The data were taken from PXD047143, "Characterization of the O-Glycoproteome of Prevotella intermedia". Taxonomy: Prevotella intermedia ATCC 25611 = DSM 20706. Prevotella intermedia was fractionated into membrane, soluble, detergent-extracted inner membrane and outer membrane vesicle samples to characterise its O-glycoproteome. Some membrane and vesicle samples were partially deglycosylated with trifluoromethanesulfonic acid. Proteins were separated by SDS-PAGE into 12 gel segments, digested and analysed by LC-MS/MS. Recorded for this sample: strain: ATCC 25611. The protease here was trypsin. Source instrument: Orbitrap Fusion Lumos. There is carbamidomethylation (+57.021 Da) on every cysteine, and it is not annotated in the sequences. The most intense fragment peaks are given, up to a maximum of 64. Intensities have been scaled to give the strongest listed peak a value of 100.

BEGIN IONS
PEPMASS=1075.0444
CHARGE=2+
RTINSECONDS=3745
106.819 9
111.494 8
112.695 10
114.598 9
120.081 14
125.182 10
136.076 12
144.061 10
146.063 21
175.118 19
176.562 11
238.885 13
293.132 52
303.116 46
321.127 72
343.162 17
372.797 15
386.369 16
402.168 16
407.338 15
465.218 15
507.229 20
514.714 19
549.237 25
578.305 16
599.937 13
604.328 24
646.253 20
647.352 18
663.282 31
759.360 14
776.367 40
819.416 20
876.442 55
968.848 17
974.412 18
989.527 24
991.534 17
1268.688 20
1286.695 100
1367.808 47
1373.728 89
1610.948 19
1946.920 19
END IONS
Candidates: {"[Delta:H(2)C(2)]-M[Oxidation]FLDNISPSLIGSQGTDIAK": "long shot"}
Observed mass: 2148.074 Da
Interpreted peaks: 604.33 is y6+ | 819.42 is y8+ | 876.44 is y9+ | 989.53 is y10+ | 1286.70 is y13+ | 1373.73 is y14+ | 321.13 is b2+ | 549.24 is b4+ | 663.28 is b5+ | 776.37 is b6+ | 1268.69 is y13-H2O+ | 303.12 is b2-H2O+ | 646.25 is b5-NH3+ | 146.06 is a1+ | 293.13 is a2+ | 343.16 is LDN internal | 120.08 is Imm-F